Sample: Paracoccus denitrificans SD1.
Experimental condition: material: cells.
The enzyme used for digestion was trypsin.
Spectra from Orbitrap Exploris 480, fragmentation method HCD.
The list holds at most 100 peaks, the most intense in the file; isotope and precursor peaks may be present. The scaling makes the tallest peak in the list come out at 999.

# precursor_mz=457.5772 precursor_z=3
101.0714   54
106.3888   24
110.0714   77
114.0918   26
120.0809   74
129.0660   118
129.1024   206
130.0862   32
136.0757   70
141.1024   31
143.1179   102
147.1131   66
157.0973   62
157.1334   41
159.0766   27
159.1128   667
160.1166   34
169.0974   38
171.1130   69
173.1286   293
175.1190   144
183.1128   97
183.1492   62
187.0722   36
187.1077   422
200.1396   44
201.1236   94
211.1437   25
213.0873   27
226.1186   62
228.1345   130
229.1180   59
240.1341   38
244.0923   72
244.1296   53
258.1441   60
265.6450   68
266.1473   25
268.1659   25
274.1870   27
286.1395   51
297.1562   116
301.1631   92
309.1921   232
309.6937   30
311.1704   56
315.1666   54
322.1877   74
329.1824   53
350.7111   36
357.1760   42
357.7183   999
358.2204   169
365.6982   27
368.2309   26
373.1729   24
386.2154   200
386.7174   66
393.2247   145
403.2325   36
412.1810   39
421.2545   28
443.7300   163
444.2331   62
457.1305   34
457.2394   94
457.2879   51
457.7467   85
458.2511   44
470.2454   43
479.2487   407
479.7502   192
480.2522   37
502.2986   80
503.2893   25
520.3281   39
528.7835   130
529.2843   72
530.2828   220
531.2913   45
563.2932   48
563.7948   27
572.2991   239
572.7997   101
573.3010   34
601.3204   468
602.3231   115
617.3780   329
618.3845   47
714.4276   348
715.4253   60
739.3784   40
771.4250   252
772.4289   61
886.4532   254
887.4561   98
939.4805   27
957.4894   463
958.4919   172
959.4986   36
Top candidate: AGVSVADGIAHAFR [high, 99%]
Mass error: -0.3 ppm; Explained intensity: 65%; Backbone bonds with an ion: 11 of 13; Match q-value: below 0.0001; Protein: Gamma-glutamylputrescine oxidase (Pden_1398, A1B1V5); Precursor neutral mass: 1369.710 Da; Stretches of unproven order: A1-G2, G8-I9
Fragment annotation: a(2) 101.0714; imm(H) 110.0714; imm(F) 120.0809; b(2) 129.0660; int GV-CO 129.1024; int VA-CO 143.1179; int GV 157.0973; int AD-CO 159.0766; int VS-CO 159.1128; int VS-CO 13C 160.1166; int VS-H2O 169.0974; int VA 171.1130; y(1) 175.1190; int AD 187.0722; int VS 187.1077; a(3) 200.1396; int GVS-H2O 226.1186; b(3) 228.1345; int SVA-H2O 240.1341; int ADG 244.0923; int GVS 244.1296; int SVA 258.1441; y(4)^2 265.6450; y(4)^2 13C 266.1473; int VAD 286.1395; b(4)-H2O 297.1562; y(5)^2 301.1631; b(4) 315.1666; y(2) 322.1877; int ADGI 357.1760; int SVAD 373.1729; y(7)^2 386.2154; y(7)^2 13C 386.7174; y(3) 393.2247; y(8)^2 443.7300; y(8)^2 13C 444.2331; y(9)-H2O^2 470.2454; y(9)^2 479.2487; y(9)^2 13C 479.7502; y(9)^2 13C2 480.2522; y(10)^2 528.7835; y(10)^2 13C 529.2843; y(4) 530.2828; y(4) 13C 531.2913; y(11)-H2O^2 563.2932; y(11)-H2O^2 13C 563.7948; y(11)^2 572.2991; y(11)^2 13C 572.7997; y(11)^2 13C2 573.3010; y(5) 601.3204; y(5) 13C 602.3231; y(7) 771.4250; y(7) 13C 772.4289; y(8) 886.4532; y(8) 13C 887.4561; y(9)-H2O 939.4805; y(9) 957.4894; y(9) 13C 958.4919; y(9) 13C2 959.4986
Likely also present: SLPPVVFR (2+), giving b(2) 201.1236; y(3) 421.2545; y(4) 520.3281; y(5) 617.3780; y(6) 714.4276